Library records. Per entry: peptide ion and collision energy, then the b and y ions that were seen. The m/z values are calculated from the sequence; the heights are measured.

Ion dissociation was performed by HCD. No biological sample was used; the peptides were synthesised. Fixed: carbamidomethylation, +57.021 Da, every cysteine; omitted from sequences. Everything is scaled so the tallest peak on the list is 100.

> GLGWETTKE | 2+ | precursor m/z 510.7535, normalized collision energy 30
148.060 10 (y1)
171.113 35 (b2)
228.134 10 (b3)
276.155 18 (y2)
377.203 12 (y3)
397.190 3 (y6²⁺)
414.214 6 (b4)
437.227 3 (b8²⁺)
478.251 26 (y4)
482.243 3 (y8²⁺)
607.293 47 (y5)
793.373 18 (y6)
850.394 100 (y7)

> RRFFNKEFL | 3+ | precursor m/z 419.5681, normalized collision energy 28
132.102 29 (y1)
157.108 3 (b2²⁺)
279.170 19 (y2)
304.177 1 (b4²⁺)
361.198 15 (b5²⁺)
408.213 3 (y3)
425.246 59 (b6²⁺)
472.747 4 (y7²⁺)
489.767 100 (b7²⁺)
563.301 50 (b8²⁺)
721.389 4 (b5)
849.484 1 (b6)

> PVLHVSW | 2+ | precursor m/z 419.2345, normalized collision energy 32
197.128 27 (b2)
205.097 77 (y1)
224.139 13 (b4²⁺)
273.674 7 (b5²⁺)
292.129 59 (y2)
310.213 16 (b3)
317.190 17 (b6²⁺)
447.271 100 (b4)
528.257 11 (y4)
546.340 13 (b5)
633.372 9 (b6)
641.341 9 (y5)
740.409 8 (y6)

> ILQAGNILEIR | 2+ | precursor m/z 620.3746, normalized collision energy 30
175.119 10 (y1)
227.175 31 (b2)
288.203 23 (y2)
355.234 27 (b3)
417.246 22 (y3)
426.271 6 (b4)
507.291 11 (y9²⁺)
530.330 36 (y4)
563.833 6 (y10²⁺)
597.336 3 (b6)
643.414 12 (y5)
710.420 2 (b7)
757.457 11 (y6)
814.478 68 (y7)
885.515 100 (y8)
1013.574 73 (y9)
1126.658 7 (y10)

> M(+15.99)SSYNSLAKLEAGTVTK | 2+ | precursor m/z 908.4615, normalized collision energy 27
147.113 33 (y1)
235.075 67 (b2)
248.160 100 (y2)
505.298 33 (y5)
576.335 67 (y6)
705.378 67 (y7)
747.912 33 (y14²⁺)
791.428 100 (y15²⁺)
818.462 100 (y8)
946.557 67 (y9)
1017.594 100 (y10)
1130.678 33 (y11)
1217.710 67 (y12)
1331.753 67 (y13)

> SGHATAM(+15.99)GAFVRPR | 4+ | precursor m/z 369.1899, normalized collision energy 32
145.061 2 (b2)
175.119 11 (y1)
214.640 2 (y3²⁺)
264.174 8 (y4²⁺)
272.172 17 (y2)
282.120 15 (b3)
317.173 25 (y8³⁺)
337.708 22 (y5²⁺)
353.157 9 (b4)
373.227 17 (y6²⁺)
401.738 100 (y7²⁺)
428.273 3 (y3)
454.204 10 (b5)
475.255 11 (y8²⁺)
510.774 2 (y9²⁺)
525.242 15 (b6)
527.341 3 (y4)
674.410 3 (y5)
802.468 2 (y7)

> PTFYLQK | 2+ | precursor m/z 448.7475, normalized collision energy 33
147.113 61 (y1)
199.108 54 (b2)
275.171 69 (y2)
346.176 42 (b3)
388.255 75 (y3)
400.221 1 (y6²⁺)
509.239 44 (b4)
551.319 61 (y4)
622.324 9 (b5)
698.387 73 (y5)
799.435 100 (y6)

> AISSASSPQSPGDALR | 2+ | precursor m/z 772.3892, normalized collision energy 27
175.119 4 (y1)
185.128 13 (b2)
272.160 7 (b3)
288.203 2 (y2)
359.193 4 (b4)
359.240 8 (y3)
430.230 8 (b5)
470.746 16 (y9²⁺)
514.262 5 (y10²⁺)
517.262 5 (b6)
531.289 2 (y5)
557.778 2 (y11²⁺)
593.297 1 (y12²⁺)
604.294 7 (b7)
628.341 32 (y6)
636.813 3 (y13²⁺)
680.329 10 (y14²⁺)
715.373 16 (y7)
829.405 2 (b9)
843.432 4 (y8)
916.437 3 (b10)
940.485 100 (y9)
1027.517 27 (y10)
1114.549 41 (y11)
1185.586 10 (y12)
1272.618 5 (y13)
1359.650 11 (y14)

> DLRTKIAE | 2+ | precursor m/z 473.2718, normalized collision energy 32
148.060 61 (y1)
219.098 93 (y2)
229.118 4 (b2)
307.685 7 (b5²⁺)
332.182 2 (y3)
364.227 28 (b6²⁺)
385.219 13 (b3)
399.745 48 (b7²⁺)
415.758 78 (y7²⁺)
486.267 9 (b4)
561.324 4 (y5)
614.362 100 (b5)
717.425 7 (y6)
727.446 59 (b6)
798.483 17 (b7)